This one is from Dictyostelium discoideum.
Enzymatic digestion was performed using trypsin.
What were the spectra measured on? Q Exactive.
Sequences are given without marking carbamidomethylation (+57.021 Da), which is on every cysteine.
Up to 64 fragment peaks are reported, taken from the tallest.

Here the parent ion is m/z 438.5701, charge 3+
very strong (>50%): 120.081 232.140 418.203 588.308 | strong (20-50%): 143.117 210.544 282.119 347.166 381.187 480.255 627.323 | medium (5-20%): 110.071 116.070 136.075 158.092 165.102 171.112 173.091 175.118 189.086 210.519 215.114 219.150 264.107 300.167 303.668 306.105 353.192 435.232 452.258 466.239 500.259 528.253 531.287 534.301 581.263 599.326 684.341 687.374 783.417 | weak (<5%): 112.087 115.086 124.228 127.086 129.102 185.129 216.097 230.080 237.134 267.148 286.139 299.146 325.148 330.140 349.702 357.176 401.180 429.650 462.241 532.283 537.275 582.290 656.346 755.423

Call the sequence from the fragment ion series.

Precursor: m/z 438.5701; charge: 3+; neutral mass: 1312.688 Da.

Here is the y series, read from the C-terminus and starting from water plus a proton (19.018):
y1 175.118: +156.100 = R
y2 232.140: +57.022 = G
y3 347.166: +115.026 = D
y4 418.203: +71.037 = A
y5 531.287: +113.084 = L/I
y6 588.308: +57.021 = G
y7 687.374: +99.066 = V
The gap from the last y ion to the whole peptide (MH+) is 626.32, which corresponds to a stretch of undetermined residues

b series read N-terminus first; origin at a proton (1.007):
b ion 282.119: +281.112 = a stretch of undetermined residues
b ion 381.187: +99.068 = V
b ion 480.255: +99.068 = V
b ion 627.323: +147.068 = F
b ion 783.417: +156.094 = possibly R, or G + V (order not shown)

Together the steps give <281.112>VVFVGLADGR, with each open stretch written as its mass. Mass does not tell L from I, so L stands for either.

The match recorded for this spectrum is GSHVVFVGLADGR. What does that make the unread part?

281.112: GSH, 281.112 by calculation
Total: 1312.689 Da calculated, 1312.688 Da from the precursor.

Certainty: confident
Fragment ions:
y2 232.14
y6 588.31
y4 418.20
imm F 120.08
b4 381.19
b5 480.26
y3 347.17
b6 627.32
internal GL-CO 143.12
b3 282.12
y5 531.29
b8 783.42
y1 175.12
imm H 110.07
internal GL 171.11
y7 687.37
y1-NH3 158.09
a6 599.33
a4 353.19
y2-NH3 215.11
b3-H2O 264.11
a5 452.26
imm R-NH3 112.09
y3-NH3 330.14
internal HV 237.13
internal LA 185.13
internal GLAD 357.18
b5-H2O 462.24
y4-NH3 401.18